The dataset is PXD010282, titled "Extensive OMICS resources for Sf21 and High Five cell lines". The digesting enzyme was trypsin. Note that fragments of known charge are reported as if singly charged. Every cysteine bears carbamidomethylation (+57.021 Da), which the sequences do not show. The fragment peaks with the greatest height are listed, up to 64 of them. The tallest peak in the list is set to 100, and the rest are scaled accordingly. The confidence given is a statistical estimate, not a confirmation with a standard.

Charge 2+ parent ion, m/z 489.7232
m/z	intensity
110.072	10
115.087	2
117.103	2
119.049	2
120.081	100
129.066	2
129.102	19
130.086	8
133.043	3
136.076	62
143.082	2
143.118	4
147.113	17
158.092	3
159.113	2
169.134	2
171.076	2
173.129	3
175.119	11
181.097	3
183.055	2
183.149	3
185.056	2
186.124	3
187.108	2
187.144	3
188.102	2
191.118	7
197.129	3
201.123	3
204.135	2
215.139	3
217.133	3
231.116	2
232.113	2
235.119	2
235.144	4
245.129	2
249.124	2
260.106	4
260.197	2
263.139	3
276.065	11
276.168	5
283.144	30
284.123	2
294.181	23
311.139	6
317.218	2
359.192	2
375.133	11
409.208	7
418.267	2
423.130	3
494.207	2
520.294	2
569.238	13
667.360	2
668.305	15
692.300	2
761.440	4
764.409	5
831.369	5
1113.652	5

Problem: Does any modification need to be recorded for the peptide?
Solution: No, none to report.

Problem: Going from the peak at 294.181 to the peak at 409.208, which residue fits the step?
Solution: The two peaks differ by 115.027; this matches aspartate (D), residue mass 115.027.

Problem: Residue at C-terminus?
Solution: The residue is lysine (K).

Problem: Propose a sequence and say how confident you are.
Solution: FYVCDFK - 0.99

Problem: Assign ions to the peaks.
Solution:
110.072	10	unassigned
115.087	2	unassigned
117.103	2	unassigned
119.049	2	unassigned
120.081	100	immonium F
129.066	2	unassigned
129.102	19	y1-H2O
130.086	8	y1-NH3
133.043	3	immonium C(cam)
136.076	62	immonium Y
143.082	2	unassigned
143.118	4	unassigned
147.113	17	y1
158.092	3	unassigned
159.113	2	unassigned
169.134	2	unassigned
171.076	2	unassigned
173.129	3	unassigned
175.119	11	unassigned
181.097	3	unassigned
183.055	2	unassigned
183.149	3	unassigned
185.056	2	unassigned
186.124	3	unassigned
187.108	2	unassigned
187.144	3	unassigned
188.102	2	unassigned
191.118	7	unassigned
197.129	3	unassigned
201.123	3	unassigned
204.135	2	unassigned
215.139	3	unassigned
217.133	3	unassigned
231.116	2	unassigned
232.113	2	VC-CO internal
235.119	2	unassigned
235.144	4	YV-CO internal
245.129	2	unassigned
249.124	2	unassigned
260.106	4	VC internal
260.197	2	unassigned
263.139	3	YV internal
276.065	11	CD internal
276.168	5	y2-H2O
283.144	30	a2
284.123	2	unassigned
294.181	23	y2
311.139	6	b2
317.218	2	unassigned
359.192	2	unassigned
375.133	11	VCD internal
409.208	7	y3
418.267	2	unassigned
423.130	3	CDF internal
494.207	2	unassigned
520.294	2	unassigned
569.238	13	y4
667.360	2	unassigned
668.305	15	y5
692.300	2	unassigned
761.440	4	unassigned
764.409	5	unassigned
831.369	5	y6
1113.652	5	unassigned

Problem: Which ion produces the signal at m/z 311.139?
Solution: Ion b2 is the peak at m/z 311.139: the first 2 residues (FY), charge 1+.

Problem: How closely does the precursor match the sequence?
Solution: Theory gives m/z 489.7231; the error is then +0.2 ppm.

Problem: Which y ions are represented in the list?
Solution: y1, y2, y3, y4, y5 and y6.

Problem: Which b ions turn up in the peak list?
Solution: b2.